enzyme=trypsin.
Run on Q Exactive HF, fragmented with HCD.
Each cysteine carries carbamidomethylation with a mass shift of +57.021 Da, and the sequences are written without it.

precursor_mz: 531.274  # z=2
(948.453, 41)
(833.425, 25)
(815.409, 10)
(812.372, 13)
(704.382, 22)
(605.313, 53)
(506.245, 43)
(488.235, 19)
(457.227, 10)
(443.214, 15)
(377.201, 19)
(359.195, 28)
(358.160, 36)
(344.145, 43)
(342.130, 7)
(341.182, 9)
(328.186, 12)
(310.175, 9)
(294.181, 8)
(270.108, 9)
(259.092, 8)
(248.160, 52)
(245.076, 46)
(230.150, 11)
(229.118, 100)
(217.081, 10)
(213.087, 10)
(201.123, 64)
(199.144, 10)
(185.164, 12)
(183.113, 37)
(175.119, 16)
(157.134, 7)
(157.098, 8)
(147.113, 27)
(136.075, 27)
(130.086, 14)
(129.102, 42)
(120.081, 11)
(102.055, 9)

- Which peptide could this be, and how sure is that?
  IDEVVEETK
Confidence: 0.99

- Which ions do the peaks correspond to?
  147.11 → y1
248.16 → y2
377.20 → y3
506.25 → y4
605.31 → y5
704.38 → y6
833.43 → y7
948.45 → y8
229.12 → b2
358.16 → b3
457.23 → b4
129.10 → y1-H2O
130.09 → y1-NH3
230.15 → y2-H2O
359.20 → y3-H2O
488.24 → y4-H2O
815.41 → y7-H2O
201.12 → a2
199.14 → internal-VV
217.08 → internal-DE-CO
245.08 → internal-DE
259.09 → internal-EE
310.18 → internal-EVV-H2O
328.19 → internal-EVV
344.15 → internal-DEV
443.21 → internal-DEVV
102.06 → immonium E

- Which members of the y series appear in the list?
  y1, y2, y3, y4, y5, y6, y7 and y8.

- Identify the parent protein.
  Uncharacterized protein (PHATRDRAFT_48921, B7G8V8), residues 79 to 87.

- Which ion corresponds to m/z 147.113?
  m/z 147.113: y1, the last residue (K), charge 1+.

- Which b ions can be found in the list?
  b2, b3 and b4.